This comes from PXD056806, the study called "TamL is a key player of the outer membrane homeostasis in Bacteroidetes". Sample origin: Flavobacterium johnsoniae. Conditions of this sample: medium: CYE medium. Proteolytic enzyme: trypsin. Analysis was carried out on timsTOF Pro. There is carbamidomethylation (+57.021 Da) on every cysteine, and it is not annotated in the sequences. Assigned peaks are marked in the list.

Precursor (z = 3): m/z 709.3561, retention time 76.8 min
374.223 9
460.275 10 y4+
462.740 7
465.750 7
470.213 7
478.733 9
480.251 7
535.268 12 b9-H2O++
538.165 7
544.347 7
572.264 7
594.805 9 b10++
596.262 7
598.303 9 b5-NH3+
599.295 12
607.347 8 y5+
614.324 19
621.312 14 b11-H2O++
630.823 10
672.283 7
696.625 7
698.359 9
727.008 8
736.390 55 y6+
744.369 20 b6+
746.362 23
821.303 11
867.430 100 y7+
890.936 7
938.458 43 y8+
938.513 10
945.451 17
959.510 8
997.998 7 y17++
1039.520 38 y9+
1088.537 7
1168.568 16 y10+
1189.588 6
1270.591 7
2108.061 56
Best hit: MKNQLEITETAMEFLAEK (99%)
Elemental formula: C92H152N22O31S2; Mass error: +1.4 ppm; Matched intensity: 53%; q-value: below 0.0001; Observed mass: 2125.046 Da